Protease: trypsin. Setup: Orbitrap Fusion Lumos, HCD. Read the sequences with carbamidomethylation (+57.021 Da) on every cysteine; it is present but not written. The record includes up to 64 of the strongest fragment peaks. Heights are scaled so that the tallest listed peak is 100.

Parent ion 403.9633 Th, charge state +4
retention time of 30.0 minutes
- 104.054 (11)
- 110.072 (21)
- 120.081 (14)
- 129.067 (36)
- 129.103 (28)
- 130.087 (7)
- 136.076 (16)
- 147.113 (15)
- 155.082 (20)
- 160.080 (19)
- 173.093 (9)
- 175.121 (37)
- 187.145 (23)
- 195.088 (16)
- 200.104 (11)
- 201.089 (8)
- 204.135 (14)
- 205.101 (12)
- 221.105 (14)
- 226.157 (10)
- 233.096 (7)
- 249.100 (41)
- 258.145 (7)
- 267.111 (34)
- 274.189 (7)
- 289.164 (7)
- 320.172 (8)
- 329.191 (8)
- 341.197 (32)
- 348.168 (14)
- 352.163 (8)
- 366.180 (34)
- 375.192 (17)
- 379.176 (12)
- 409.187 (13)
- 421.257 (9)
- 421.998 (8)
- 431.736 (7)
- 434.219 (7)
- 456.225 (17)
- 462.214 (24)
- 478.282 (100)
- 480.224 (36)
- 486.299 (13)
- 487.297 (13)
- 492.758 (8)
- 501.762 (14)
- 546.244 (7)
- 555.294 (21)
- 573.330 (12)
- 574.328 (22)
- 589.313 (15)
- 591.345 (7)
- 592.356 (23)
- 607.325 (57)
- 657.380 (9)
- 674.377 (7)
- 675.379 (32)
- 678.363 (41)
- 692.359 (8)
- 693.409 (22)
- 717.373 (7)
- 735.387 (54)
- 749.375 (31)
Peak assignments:
- 249.100: b2-H2O
- 480.224: b4
- 267.111: b2
- 366.180: b3
- 341.197: y3
- 749.375: y7
- 129.103: y1-H2O
- 462.214: b4-H2O
- 110.072: immonium H
- 555.294: y5
- 375.192: y7++
- 456.225: y4
- 147.113: y1
- 204.135: y2
- 501.762: y10-H2O++
- 348.168: b3-H2O
- 409.187: internal GHVD
- 692.359: y6
- 352.163: internal HVD
- 431.736: y8++
- 130.087: y1-NH3
Sequence: EHVNIGTIGHVDHGK, probability 99%
Calculated monoisotopic mass: 1611.8118 Da; Precursor error: +7.6 ppm; Intensity explained: 36%; Observed mass: 1611.824 Da; Residues whose order the peaks leave open: E1-H2, I5-T7